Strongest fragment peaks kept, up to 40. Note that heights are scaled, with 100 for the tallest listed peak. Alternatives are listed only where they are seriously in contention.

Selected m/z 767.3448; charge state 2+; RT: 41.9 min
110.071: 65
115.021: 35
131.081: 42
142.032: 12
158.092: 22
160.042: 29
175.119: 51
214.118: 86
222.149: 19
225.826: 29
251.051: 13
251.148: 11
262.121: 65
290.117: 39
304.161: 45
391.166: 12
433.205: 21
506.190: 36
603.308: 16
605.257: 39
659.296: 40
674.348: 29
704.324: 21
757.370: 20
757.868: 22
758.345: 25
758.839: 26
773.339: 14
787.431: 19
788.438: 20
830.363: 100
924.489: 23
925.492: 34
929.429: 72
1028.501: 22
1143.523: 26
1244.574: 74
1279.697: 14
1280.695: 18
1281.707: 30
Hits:
1) (+57.02)-TMTDVVGNPEEER: weak, 45%
2) TM(+57.02)TDVVGNPEEER: very weak, 30%
Interpreted peaks (best match): 131.081 a1 | 158.092 y1-NH3 | 175.119 y1 | 262.121 a2 | 290.117 b2 | 304.161 y2 | 391.166 b3 | 433.205 y3 | 506.190 b4 | 605.257 b5 | 659.296 y5 | 704.324 b6 | 758.345 prec-H2O 2+ | 758.839 prec-NH3 2+ | 773.339 y6 | 830.363 y7 | 929.429 y8 | 1028.501 y9 | 1143.523 y10 | 1244.574 y11

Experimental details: Biological source: Homo sapiens. Conditions of this sample: strain: Expi293F; material: purified recombinant PBAF complex bound to acetylated nucleosome; treatment: DSS cross-linking with ADP-BeF3. Protein cleavage by trypsin. Data were collected with HCD fragmentation on Q Exactive.